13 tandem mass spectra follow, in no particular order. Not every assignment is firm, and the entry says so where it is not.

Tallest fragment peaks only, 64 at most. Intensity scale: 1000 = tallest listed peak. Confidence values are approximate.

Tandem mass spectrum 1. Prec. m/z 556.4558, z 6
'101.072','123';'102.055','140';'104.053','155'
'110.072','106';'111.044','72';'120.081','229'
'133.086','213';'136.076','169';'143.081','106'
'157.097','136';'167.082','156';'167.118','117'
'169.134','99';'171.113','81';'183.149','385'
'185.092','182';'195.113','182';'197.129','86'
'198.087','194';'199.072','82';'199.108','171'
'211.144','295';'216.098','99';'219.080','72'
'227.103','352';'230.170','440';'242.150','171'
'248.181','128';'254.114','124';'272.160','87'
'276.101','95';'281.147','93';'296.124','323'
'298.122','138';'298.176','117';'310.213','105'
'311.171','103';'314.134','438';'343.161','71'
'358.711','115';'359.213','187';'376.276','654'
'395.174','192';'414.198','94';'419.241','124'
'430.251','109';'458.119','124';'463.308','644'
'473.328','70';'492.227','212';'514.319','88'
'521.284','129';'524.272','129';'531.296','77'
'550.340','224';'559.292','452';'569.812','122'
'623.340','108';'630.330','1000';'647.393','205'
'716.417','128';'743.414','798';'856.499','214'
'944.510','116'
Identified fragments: none made
Candidate sequences: unidentified

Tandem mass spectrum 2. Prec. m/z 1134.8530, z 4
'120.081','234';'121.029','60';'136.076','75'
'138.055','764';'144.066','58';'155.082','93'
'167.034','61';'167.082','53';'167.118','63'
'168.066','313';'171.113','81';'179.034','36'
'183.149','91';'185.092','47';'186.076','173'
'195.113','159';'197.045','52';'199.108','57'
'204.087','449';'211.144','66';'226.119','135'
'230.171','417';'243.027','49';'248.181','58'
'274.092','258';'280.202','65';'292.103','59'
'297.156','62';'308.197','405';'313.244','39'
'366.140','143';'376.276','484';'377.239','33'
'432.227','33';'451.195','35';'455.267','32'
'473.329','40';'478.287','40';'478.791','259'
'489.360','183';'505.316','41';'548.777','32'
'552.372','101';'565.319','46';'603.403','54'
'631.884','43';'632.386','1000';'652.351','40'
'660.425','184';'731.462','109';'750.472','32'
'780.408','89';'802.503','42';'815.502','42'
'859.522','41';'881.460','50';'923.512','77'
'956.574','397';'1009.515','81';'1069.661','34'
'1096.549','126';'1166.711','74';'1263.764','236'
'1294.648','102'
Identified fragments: none made
Candidate sequences: no reliable match

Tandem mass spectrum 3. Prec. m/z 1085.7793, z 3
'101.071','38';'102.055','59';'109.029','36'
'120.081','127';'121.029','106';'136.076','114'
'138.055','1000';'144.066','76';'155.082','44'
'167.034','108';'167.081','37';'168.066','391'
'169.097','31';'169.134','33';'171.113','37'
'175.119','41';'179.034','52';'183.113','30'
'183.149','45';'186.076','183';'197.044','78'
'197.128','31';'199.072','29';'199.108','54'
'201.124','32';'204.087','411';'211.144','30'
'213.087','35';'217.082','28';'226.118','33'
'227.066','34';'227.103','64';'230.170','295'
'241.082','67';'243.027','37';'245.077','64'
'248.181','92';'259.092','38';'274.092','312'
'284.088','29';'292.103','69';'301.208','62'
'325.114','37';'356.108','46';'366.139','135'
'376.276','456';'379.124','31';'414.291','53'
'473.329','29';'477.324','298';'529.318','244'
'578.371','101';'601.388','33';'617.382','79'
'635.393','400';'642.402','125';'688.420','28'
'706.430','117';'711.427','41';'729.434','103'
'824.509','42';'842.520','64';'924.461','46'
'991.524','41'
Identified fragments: none made
Candidate sequences: no peptide assigned

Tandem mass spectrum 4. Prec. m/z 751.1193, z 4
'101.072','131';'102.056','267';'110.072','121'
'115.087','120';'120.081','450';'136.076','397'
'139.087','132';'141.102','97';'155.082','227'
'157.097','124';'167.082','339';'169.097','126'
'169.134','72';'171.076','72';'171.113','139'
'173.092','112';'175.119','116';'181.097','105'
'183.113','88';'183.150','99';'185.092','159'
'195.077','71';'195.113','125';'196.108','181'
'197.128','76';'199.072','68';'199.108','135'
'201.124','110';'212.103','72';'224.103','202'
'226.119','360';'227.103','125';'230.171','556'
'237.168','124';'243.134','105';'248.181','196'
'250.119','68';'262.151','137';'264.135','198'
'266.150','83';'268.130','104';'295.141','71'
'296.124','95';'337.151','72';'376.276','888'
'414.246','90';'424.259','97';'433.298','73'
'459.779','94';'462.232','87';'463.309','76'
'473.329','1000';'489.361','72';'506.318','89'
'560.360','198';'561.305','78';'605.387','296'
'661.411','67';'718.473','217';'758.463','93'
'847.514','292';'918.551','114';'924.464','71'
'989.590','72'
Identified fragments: 473.329: y2 | 376.276: y1 | 230.171: whole tag | 136.076: immonium Y | 605.387: b3 | 847.514: b5 | 102.056: immonium E | 718.473: b4 | 560.360: y3 | 237.168: y2++ | 918.551: b6 | 758.463: y5 | 414.246: y6-H3PO4++ | 506.318: b2 | 989.590: b7 | 661.411: y4
Candidate sequences:
- [TMT6plex]-LYVLEAATAGSPPPSS[Phospho]PES[Phospho]PTSPK[TMT6plex] [30%]
- [TMT6plex]-LYVLEAATAGS[Phospho]PPPSSPES[Phospho]PTSPK[TMT6plex] [30%]
- [TMT6plex]-LYVLEAATAGS[Phospho]PPPSS[Phospho]PESPTSPK[TMT6plex] [10%]
- [TMT6plex]-LYVLEAATAGSPPPS[Phospho]SPES[Phospho]PTSPK[TMT6plex] [5%]

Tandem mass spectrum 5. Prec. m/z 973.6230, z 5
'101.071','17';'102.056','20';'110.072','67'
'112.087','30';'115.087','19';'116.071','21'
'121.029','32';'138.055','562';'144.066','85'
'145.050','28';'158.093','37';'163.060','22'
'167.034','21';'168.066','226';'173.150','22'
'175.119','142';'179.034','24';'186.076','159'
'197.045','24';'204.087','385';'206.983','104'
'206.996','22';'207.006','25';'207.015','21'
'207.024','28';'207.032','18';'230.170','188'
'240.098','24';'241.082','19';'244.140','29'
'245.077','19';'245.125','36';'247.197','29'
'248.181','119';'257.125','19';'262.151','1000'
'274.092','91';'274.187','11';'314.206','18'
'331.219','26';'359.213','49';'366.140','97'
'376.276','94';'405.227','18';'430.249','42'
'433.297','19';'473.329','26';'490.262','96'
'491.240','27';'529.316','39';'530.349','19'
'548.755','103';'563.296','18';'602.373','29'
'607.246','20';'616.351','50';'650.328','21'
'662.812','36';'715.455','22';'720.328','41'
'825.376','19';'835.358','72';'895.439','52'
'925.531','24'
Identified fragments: none made
Candidate sequences: no reliable match

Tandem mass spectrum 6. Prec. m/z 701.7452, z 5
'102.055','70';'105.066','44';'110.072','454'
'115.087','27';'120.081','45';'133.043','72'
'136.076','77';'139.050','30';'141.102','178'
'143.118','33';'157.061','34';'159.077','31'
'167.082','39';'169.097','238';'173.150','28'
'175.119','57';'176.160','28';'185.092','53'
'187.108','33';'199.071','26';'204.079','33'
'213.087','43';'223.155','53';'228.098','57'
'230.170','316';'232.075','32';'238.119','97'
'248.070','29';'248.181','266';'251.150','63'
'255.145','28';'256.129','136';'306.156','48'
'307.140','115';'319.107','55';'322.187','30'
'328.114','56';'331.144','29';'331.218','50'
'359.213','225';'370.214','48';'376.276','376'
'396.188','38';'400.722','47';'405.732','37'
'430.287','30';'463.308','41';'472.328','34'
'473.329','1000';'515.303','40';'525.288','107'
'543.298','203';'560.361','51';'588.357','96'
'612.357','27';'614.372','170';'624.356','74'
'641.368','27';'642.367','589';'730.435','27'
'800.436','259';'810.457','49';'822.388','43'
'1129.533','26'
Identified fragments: none made
Candidate sequences: unidentified

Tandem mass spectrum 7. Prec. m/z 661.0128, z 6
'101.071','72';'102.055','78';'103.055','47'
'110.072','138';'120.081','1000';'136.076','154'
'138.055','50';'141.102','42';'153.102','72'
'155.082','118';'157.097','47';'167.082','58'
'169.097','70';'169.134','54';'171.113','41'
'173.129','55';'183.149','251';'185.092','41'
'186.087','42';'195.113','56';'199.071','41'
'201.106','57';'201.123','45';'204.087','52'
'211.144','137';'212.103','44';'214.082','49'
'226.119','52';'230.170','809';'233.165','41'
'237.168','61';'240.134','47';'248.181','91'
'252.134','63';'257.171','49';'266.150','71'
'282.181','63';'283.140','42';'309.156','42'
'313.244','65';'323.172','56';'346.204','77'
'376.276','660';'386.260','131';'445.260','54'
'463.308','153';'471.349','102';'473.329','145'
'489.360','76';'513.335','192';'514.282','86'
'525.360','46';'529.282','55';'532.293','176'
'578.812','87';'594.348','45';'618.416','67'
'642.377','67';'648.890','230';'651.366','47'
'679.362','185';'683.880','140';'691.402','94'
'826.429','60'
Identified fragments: none made
Candidate sequences: no reliable match

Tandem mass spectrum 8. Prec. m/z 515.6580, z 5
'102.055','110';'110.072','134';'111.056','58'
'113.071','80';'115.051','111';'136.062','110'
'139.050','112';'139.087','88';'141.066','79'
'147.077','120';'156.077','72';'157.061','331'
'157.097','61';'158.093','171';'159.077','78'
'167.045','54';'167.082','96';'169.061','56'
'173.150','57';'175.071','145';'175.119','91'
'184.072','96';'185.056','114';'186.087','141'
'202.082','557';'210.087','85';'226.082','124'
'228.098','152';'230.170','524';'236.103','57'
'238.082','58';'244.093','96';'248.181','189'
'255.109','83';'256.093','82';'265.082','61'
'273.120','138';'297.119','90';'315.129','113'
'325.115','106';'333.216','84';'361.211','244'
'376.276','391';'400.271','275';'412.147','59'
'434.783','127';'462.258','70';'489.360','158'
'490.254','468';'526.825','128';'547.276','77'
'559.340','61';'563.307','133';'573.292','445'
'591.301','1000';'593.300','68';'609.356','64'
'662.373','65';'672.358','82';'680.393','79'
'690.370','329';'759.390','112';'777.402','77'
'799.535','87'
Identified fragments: 591.301: b3 | 202.082: int SN | 230.170: whole tag | 490.254: b2 | 573.292: b3-H2O | 376.276: y1 | 157.061: int SS-H2O | 690.370: b4 | 400.271: y5++ | 361.211: b1 | 158.093: int NA-CO | 489.360: y2 | 175.071: int SS | 186.087: int NA | 273.120: int SNA | 563.307: a3 | 526.825: y8-H3PO4++ | 434.783: y6-H3PO4++ | 147.077: int SS-CO | 759.390: b5-H2O | 102.055: immonium E | 184.072: int SN-H2O | 799.535: y5 | 333.216: a1 | 255.109: int SNA-H2O | 672.358: b4-H2O | 141.066: int AS-H2O | 159.077: int AS | 777.402: b5 | 462.258: a2 | 662.373: a4
Candidate sequences:
- [TMT6plex]-METVSNASSSSNPSS[Phospho]PGRIK[TMT6plex] [95%]
Residues whose order the peaks leave open: N6-S15, P16-R18

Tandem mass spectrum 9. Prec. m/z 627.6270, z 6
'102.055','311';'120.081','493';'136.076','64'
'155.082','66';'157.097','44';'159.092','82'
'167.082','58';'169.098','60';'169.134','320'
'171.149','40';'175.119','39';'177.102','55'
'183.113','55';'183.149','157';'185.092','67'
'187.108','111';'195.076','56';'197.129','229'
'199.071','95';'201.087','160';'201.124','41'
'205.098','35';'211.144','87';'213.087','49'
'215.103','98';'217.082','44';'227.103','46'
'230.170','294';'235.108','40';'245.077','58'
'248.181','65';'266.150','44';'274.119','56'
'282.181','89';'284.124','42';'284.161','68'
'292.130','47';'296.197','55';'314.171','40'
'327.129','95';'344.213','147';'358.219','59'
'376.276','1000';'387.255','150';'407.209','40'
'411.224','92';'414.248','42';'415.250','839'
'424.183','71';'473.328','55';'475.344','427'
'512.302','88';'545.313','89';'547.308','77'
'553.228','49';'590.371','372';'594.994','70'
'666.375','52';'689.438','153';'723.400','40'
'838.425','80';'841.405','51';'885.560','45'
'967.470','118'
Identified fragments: none made
Candidate sequences: none found

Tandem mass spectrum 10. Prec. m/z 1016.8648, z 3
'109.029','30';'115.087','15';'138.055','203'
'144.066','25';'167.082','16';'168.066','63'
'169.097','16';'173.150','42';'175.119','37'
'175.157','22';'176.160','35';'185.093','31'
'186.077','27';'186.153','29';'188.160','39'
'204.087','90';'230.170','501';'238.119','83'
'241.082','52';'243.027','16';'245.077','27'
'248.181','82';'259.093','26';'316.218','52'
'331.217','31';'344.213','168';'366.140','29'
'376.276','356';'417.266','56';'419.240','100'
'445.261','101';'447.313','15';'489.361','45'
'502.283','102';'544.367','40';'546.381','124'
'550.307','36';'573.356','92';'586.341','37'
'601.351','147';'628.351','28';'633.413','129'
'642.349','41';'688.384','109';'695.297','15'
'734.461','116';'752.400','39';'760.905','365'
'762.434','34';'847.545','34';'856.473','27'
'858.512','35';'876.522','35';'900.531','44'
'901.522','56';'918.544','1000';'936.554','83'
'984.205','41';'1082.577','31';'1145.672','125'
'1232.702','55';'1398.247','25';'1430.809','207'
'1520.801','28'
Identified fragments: 230.170: whole tag | 760.905: b14-H3PO4++ | 376.276: y1 | 1430.809: y12 | 344.213: b1 | 601.351: b4 | 633.413: y4 | 1145.672: y9 | 546.381: y3 | 734.461: y5 | 688.384: b5 | 502.283: b3 | 445.261: b2 | 573.356: a4 | 417.266: a2 | 1232.702: y10 | 316.218: a1 | 489.361: y2 | 984.205: p-H3PO4+++ | 642.349: b11++ | 550.307: b9++ | 847.545: y6 | 1082.577: b9-NH3 | 185.093: int SP | 1520.801: b14-H3PO4 | 856.473: b7 | 169.097: int PA | 167.082: int SP-H2O
Candidate sequences:
- [TMT6plex]-NTGVSPASRPSPGT[Phospho]PTSPSNLTSGLK[TMT6plex] [95%]
Residues whose order the peaks leave open: P6-A7, S8-R9, P10-S11, P12-T14, P15-T16, P18-N20

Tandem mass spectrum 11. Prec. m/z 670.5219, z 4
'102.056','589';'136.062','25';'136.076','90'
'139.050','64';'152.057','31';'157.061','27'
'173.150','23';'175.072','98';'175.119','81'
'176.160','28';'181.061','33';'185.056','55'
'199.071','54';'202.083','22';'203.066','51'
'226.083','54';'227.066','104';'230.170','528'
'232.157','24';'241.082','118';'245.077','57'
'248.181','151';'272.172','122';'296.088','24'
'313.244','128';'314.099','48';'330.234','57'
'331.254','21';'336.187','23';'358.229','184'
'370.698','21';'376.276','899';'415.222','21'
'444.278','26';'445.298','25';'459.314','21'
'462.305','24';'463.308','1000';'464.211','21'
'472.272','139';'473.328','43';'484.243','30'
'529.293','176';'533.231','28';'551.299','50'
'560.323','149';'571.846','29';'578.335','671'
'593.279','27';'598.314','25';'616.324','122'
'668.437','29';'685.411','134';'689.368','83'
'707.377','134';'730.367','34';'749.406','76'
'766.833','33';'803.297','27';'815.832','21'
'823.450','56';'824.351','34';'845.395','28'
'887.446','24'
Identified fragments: none made
Candidate sequences: unknown

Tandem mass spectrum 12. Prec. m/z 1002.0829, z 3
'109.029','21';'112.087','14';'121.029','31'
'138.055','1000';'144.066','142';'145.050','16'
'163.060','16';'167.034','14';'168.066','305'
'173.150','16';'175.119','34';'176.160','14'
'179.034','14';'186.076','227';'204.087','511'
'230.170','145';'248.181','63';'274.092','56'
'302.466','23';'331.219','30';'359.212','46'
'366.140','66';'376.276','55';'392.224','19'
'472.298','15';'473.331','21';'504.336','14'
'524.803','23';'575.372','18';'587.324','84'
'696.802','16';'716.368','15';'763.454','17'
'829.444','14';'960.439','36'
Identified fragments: none made
Candidate sequences: none found

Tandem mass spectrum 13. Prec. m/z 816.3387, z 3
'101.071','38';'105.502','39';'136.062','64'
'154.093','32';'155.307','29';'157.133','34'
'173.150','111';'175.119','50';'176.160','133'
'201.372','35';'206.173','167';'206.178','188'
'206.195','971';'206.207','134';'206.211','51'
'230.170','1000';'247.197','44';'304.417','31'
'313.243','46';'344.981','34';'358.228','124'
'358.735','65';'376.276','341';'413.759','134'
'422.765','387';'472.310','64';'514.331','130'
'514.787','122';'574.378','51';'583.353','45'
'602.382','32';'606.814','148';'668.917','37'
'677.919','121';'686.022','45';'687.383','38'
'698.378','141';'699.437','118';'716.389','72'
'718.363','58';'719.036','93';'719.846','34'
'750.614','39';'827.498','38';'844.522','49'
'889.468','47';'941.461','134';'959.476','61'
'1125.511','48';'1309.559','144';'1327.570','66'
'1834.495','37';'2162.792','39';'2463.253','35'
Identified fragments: none made
Candidate sequences: no reliable match

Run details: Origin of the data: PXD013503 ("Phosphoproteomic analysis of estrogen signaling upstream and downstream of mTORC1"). Sample source (organism): Homo sapiens. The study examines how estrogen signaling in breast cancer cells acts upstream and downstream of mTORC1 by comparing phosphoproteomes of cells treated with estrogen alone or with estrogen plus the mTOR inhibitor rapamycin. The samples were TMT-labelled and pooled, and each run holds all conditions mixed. Mass spectrometer used: Q Exactive.